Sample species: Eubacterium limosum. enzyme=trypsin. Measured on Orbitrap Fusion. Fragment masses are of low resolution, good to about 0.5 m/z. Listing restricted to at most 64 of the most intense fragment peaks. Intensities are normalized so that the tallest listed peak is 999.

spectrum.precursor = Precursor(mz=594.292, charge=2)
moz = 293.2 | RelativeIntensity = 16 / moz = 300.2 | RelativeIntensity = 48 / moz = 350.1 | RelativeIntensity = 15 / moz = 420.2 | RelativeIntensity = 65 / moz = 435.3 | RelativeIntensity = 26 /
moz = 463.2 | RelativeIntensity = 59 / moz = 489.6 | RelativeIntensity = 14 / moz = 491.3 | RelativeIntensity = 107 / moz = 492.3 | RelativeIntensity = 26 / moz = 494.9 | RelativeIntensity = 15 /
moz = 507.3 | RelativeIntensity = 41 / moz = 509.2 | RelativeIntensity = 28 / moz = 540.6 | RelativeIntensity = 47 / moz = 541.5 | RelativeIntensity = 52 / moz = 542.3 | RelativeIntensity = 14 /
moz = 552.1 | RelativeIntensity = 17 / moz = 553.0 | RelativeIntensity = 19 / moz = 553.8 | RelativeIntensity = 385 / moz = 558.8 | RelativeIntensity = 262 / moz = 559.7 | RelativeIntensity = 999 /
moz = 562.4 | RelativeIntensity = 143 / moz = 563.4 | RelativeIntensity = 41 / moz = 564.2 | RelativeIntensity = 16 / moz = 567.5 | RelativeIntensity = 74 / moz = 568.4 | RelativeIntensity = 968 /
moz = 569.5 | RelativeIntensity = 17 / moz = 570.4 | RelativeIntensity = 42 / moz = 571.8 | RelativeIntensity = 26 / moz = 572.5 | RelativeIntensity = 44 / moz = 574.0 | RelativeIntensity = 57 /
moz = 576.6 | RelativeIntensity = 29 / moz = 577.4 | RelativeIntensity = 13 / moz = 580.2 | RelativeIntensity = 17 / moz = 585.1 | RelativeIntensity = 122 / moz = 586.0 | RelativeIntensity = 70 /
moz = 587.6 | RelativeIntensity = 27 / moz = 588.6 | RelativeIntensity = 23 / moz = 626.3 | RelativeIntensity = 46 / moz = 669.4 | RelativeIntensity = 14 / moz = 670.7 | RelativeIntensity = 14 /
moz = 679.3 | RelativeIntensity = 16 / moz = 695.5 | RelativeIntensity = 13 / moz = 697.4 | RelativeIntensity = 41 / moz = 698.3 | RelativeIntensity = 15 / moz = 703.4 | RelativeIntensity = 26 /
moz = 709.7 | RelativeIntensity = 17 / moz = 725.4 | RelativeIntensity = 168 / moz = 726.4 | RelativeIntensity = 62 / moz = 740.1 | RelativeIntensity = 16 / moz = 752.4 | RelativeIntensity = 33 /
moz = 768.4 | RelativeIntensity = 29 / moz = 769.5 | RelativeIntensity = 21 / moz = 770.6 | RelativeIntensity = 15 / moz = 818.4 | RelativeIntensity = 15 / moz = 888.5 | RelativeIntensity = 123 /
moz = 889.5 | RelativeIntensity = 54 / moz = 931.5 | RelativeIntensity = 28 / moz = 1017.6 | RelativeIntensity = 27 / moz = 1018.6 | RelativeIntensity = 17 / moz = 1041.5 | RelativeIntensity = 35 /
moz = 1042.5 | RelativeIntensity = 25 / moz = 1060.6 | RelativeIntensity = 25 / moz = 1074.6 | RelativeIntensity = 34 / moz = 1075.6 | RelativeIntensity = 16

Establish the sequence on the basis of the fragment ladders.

Precursor at m/z 594.292 and 2+, hence neutral mass 1186.569 Da.

y series | from C-terminus | start H2O + H+ (19.018):
y? 420.2: +401.2 = a gap, not read here
y? 491.3: +71.1 = A
y? 562.4: +71.1 = A
y? 725.4: +163.0 = Y
y? 888.5: +163.1 = Y
y? 1017.6: +129.1 = E
y? 1074.6: +57.0 = G
The whole peptide (MH+) lies 113.0 above the last y ion, matching L/I

From a start of one proton (1.007), the b ions read from the N-terminal end:
b? 300.2: +299.2 = a gap consistent with L/I + W
b? 463.2: +163.0 = Y
b? 626.3: +163.1 = Y
b? 697.4: +71.1 = A
b? 768.4: +71.0 = A
b? 1041.5: +273.1 = a gap consistent with C(+57.02) + L/I, or S + W
Gap between the last b ion and the whole peptide (MH+, less water): 128.1 = K/Q

From these steps alone: LGEYYAA(273.1 Da)(K/Q). Any L could be I.

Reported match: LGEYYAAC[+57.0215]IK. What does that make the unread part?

C[+57.0215]I accounts for the 273.1 gap (calc. 273.115).
Total: 1186.569 Da calculated, 1186.569 Da from the precursor.

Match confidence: 99%
Labelled peaks: b3 300.2 | y3 420.2 | a4 435.3 | b4 463.2 | y4 491.3 | y4 isotope 492.3 | y8^2 509.2 | y5 562.4 | y5 isotope 563.4 | p-18^2 585.1 | b5 626.3 | b6 697.4 | b6 isotope 698.3 | y6 725.4 | y6 isotope 726.4 | b7 768.4 | y7 888.5 | y7 isotope 889.5 | y8 1017.6 | y8 isotope 1018.6 | b9 1041.5 | b9 isotope 1042.5 | y9 1074.6 | y9 isotope 1075.6